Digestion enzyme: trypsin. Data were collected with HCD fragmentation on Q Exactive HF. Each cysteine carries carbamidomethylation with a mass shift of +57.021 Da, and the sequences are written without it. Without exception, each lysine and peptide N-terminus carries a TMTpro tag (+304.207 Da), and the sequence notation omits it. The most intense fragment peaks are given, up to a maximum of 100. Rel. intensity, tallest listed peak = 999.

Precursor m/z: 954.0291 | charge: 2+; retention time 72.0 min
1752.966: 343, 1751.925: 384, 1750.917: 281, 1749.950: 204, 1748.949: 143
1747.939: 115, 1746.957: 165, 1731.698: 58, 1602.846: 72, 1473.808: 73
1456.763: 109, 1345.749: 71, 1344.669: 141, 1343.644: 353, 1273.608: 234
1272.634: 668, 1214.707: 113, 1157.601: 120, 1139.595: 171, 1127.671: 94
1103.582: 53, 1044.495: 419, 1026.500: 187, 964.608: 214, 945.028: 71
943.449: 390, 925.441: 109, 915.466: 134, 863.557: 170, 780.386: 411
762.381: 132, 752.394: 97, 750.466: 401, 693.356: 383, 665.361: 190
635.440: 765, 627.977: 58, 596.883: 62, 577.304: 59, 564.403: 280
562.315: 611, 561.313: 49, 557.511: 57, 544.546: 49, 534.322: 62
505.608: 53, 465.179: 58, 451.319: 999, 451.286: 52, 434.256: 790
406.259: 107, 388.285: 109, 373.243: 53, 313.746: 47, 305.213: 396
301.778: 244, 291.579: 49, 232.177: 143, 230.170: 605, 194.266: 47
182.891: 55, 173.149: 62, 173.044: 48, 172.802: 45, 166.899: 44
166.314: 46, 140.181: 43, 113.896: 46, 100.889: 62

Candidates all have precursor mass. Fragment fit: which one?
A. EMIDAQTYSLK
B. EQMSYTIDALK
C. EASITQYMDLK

Candidate B.

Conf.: 99%
Annotated peaks:
- intact tag, 305.213
- a1, 406.259
- b1, 434.256
- y1, 451.319
- a2, 534.322
- b2, 562.315
- y2, 564.403
- y3, 635.440
- a3, 665.361
- b3, 693.356
- y4, 750.466
- a4, 752.394
- b4-H2O, 762.381
- b4, 780.386
- y5, 863.557
- b5-H2O, 925.441
- b5, 943.449
- precursor-H2O^2, 945.028
- y6, 964.608
- b6, 1044.495
- y7, 1127.671
- y8, 1214.707
- b9, 1343.644
- y9, 1345.749
- y10-NH3, 1456.763
- y10, 1473.808